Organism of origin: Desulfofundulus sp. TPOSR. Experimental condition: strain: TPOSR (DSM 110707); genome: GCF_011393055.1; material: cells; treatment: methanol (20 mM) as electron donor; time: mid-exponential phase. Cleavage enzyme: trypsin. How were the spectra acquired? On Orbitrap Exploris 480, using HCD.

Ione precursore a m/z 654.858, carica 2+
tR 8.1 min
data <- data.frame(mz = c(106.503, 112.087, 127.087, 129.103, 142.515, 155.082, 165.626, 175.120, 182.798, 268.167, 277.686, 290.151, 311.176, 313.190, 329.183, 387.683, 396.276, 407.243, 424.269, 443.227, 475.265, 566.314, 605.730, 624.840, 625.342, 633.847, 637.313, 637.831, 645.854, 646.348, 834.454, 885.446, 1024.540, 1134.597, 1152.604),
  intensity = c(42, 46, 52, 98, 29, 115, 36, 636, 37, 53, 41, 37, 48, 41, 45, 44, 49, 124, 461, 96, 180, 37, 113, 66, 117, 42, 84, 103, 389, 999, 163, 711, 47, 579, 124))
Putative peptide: GPIRPPSEGKDR, high, 99%
Bond coverage: 6 of 11; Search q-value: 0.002; Protein match: Radical SAM superfamily protein (SAMN02745219_00382, A0A1M6BBW2); Precursor neutral mass: 1307.701 Da; Termini: one end was not made by the enzyme; Stretches of unproven order: G1-P2, P5-E8, G9-K10
Fragment matches: 175.12: y1; 290.15: y2; 475.27: y4; 885.45: y8; 443.23: y8²⁺; 155.08: b2; 268.17: b3; 424.27: b4; 834.45: b8; 1134.60: b11; 407.24: b4-NH3; 127.09: a2; 396.28: a4; 645.85: precursor-H2O²⁺; 646.35: precursor-NH3²⁺; 112.09: imm R-NH3